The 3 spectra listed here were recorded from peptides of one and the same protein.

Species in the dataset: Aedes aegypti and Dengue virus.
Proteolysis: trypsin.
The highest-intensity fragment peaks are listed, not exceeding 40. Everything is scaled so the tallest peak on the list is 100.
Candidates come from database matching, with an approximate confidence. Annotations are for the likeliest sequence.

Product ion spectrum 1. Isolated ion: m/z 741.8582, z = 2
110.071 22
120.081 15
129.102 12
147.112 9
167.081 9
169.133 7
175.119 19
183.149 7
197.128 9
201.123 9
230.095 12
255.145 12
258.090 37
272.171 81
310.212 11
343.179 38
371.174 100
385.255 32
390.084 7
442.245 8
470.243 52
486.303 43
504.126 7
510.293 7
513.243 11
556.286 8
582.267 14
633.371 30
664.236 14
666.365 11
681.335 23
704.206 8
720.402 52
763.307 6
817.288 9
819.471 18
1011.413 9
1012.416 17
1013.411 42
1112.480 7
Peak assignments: 110.07: H immonium, 120.08: F immonium, 175.12: y1, 201.12: a2, 255.15: y2-NH3, 272.17: y2, 385.26: y3, 486.30: y4, 513.24: b4, 633.37: y5, 664.24: b5, 720.40: y6, 763.31: b6, 819.47: y7
Proposed peptides:
* DLFHC(triox)VSFTLPR (90%)

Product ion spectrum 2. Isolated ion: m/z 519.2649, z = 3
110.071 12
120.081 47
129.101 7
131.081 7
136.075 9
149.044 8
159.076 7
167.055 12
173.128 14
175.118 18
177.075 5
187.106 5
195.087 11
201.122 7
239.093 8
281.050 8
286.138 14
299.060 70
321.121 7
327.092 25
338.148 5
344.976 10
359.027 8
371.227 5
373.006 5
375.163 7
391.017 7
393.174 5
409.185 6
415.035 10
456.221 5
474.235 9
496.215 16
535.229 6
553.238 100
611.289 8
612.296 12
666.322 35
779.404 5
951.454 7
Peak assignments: 120.08: F immonium, 131.08: a2, 159.08: b2, 175.12: y1, 187.11: internal-SV, 286.14: internal-LGD, 321.12: y2-NH3, 338.15: y2, 371.23: internal-ILGS, 375.16: b4-H2O, 393.17: b4, 409.19: y3, 474.24: b5-H2O, 496.22: y4, 535.23: y5-H2O, 553.24: y5, 666.32: y6, 779.40: y7, 951.45: y9
Proposed peptides:
* ASFSVLGDILGSAM(diox)R (90%)

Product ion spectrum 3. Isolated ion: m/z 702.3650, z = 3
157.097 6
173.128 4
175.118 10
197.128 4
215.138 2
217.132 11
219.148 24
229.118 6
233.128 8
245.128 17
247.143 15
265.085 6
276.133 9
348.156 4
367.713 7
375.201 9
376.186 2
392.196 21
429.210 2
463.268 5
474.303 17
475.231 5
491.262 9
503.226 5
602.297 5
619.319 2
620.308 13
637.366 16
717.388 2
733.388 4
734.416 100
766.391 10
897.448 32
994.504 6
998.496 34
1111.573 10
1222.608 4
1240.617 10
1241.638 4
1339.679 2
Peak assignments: 175.12: y1, 197.13: internal-LT-H2O, 215.14: internal-LT, 217.13: internal-PF-CO, 219.15: a2, 229.12: internal-VE, 245.13: internal-PF, 247.14: b2, 265.09: internal-TM(diox), 276.13: internal-FQ, 348.16: internal-PYS, 367.71: y6 2+, 375.20: b3, 376.19: internal-FVE, 392.20: internal-PFF, 474.30: y4, 491.26: internal-PFFV, 602.30: b5-NH3, 619.32: b5, 620.31: internal-PFFVE, 637.37: y5, 717.39: y6-NH3, 733.39: internal-PFFVEL, 734.42: y6, 766.39: b6, 897.45: y7, 994.50: b8, 998.50: y8, 1111.57: y9, 1222.61: y10-H2O, 1240.62: y10, 1339.68: y11
Proposed peptides:
* VFQPFFVELTM(diox)PYSVIR (90%)

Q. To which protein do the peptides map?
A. Alpha-2-macroglobulin (A2M, Q7SIH1, Bos taurus).